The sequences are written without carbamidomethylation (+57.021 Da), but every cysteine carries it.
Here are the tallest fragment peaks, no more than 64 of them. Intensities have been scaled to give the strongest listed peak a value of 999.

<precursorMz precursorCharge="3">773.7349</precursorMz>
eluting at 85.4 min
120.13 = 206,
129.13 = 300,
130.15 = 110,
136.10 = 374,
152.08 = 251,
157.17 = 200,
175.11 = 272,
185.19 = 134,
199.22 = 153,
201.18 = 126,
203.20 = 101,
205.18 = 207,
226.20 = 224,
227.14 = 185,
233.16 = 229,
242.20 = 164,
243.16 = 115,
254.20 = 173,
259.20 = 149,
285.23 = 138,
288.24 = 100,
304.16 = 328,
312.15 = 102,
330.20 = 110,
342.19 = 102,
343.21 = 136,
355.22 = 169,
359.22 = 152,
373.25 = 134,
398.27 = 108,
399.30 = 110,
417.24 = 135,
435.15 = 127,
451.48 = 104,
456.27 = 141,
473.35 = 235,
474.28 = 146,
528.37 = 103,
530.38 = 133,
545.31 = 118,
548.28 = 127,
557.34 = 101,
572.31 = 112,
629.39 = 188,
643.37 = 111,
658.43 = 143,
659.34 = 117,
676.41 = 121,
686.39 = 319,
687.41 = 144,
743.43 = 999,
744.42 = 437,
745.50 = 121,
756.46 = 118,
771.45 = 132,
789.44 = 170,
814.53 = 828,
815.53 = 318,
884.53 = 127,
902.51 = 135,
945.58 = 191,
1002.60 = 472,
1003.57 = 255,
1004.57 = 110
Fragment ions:
175.11 → y1 +R
288.24 → y2 +L
359.22 → y3 +A
473.35 → y4 +N
572.31 → y5 +V
629.39 → y6 +G
686.39 → y7 +G
743.43 → y8 +G
814.53 → y9 +A
945.58 → y10 +M
1002.60 → y11 +G
233.16 → b2 +TM
304.16 → b3 +A
435.15 → b4 +M
548.28 → b5 +I
676.41 → b6 +Q
789.44 → b7 +L
902.51 → b8 +L
157.17 → y1-H2O
456.27 → y4-NH3
417.24 → b4-H2O
771.45 → b7-H2O
884.53 → b8-H2O
205.18 → a2
687.41 → y7 M+1
744.42 → y8 M+1
815.53 → y9 M+1
1003.57 → y11 M+1
Putative peptide: TMAMIQLLLGNMGMAGGGVNALR [firm]
Mods: none; Molecular formula: C97H171N29O28S4; Monoisotopic mass: 2318.1731 Da; Explained intensity: 58%; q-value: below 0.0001; Observed mass: 2318.183 Da; Order taken from the database: T1-M2, L9-M12

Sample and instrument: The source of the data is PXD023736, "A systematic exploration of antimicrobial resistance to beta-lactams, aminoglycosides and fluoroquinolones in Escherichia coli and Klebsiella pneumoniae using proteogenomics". Origin (species): Escherichia coli. Sample details: material: cell pellet; medium: Mueller-Hinton II broth; time: overnight culture. Proteolysis: trypsin. Spectra were acquired by HCD fragmentation; the instrument was Orbitrap Fusion Lumos. Fragment m/z values are accurate only to about 0.5.